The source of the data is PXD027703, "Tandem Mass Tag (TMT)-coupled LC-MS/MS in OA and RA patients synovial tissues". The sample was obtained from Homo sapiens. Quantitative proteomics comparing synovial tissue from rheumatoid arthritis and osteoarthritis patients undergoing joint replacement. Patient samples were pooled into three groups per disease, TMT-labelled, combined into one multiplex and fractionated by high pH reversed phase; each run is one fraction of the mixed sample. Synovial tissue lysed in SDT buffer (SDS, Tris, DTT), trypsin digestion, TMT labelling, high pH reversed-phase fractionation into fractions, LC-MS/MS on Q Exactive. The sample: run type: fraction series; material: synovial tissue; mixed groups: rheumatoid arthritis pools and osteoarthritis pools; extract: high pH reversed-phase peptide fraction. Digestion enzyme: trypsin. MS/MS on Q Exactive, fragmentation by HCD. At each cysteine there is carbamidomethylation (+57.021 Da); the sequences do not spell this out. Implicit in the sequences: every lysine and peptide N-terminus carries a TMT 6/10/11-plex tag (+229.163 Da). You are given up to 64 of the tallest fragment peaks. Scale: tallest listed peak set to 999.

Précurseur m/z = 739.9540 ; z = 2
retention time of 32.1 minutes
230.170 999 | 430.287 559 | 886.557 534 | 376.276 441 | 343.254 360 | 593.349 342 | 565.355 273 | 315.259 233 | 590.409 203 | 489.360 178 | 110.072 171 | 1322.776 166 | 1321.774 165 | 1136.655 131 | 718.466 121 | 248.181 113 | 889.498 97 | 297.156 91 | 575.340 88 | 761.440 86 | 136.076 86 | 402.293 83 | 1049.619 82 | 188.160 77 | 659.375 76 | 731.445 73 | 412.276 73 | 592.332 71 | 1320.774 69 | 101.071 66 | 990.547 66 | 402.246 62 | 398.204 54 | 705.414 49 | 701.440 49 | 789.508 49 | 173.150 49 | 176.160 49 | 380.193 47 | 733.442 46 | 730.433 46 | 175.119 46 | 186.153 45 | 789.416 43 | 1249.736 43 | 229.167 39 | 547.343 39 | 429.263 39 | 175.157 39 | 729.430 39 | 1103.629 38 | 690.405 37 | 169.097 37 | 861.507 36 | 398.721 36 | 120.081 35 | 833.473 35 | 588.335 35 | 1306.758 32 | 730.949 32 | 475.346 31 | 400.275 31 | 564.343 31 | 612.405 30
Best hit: LSYPAQTLK
Confidence in the match: very high
Mods: only the fixed ones
Mass error: +1.6 ppm
Matched intensity: 75%
Bonds covered: 8 of 8
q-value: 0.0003
Source protein: Major facilitator superfamily domain-containing protein 10 (MFSD10, Q14728)
Species: Homo sapiens
Precursor neutral mass: 1477.893 Da
Fragment annotation:
230.170 999 tag ion | 430.287 559 b2 | 886.557 534 y6 | 376.276 441 y1 | 343.254 360 b1 | 593.349 342 b3 | 565.355 273 a3 | 315.259 233 a1 | 590.409 203 y3 | 489.360 178 y2 | 110.072 171 ? | 1322.776 166 ? | 1321.774 165 ? | 1136.655 131 y8 | 718.466 121 y4 | 248.181 113 ? | 889.498 97 b6 | 297.156 91 int. PAQ | 575.340 88 b3-H2O | 761.440 86 b5 | 136.076 86 imm. Y | 402.293 83 a2 | 1049.619 82 y7 | 188.160 77 ? | 659.375 76 ? | 731.445 73 parent-NH3^2 | 412.276 73 b2-H2O | 592.332 71 ? | 1320.774 69 ? | 101.071 66 imm. Q | 990.547 66 b7 | 402.246 62 ? | 398.204 54 int. PAQT | 705.414 49 ? | 701.440 49 y4-NH3 | 789.508 49 y5 | 173.150 49 ? | 176.160 49 ? | 380.193 47 ? | 733.442 46 a5 | 730.433 46 ? | 175.119 46 ? | 186.153 45 ? | 789.416 43 ? | 1249.736 43 ? | 229.167 39 ? | 547.343 39 ? | 429.263 39 ? | 175.157 39 ? | 729.430 39 ? | 1103.629 38 b8 | 690.405 37 b4 | 169.097 37 int. PA | 861.507 36 a6 | 398.721 36 ? | 120.081 35 ? | 833.473 35 ? | 588.335 35 ? | 1306.758 32 ? | 730.949 32 parent-H2O^2 | 475.346 31 ? | 400.275 31 ? | 564.343 31 ? | 612.405 30 ?